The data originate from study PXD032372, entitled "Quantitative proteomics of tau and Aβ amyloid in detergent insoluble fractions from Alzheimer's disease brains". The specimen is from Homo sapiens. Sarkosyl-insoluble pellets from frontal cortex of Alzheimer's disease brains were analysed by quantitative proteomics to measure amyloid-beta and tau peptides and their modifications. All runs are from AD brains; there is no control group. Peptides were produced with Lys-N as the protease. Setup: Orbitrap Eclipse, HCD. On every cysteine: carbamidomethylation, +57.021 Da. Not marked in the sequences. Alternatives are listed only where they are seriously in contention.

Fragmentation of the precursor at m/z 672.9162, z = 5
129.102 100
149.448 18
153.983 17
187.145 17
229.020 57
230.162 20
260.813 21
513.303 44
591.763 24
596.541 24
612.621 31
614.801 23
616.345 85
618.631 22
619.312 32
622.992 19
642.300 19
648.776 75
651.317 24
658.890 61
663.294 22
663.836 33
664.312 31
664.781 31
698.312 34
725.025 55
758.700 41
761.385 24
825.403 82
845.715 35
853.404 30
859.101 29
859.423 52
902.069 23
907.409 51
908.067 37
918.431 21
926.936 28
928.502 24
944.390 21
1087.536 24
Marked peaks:
m/z 648.776: y11++
m/z 907.409: y24+++
m/z 513.303: b5+
m/z 698.312: y12++
m/z 926.936: b17++
m/z 761.385: b14++
m/z 918.431: b17-NH3++
Leading candidate: KELAAQGESDLHKNSEDLVNAEEKHDETHS
Posterior probability: 0.60
Other contenders: something else, 0.40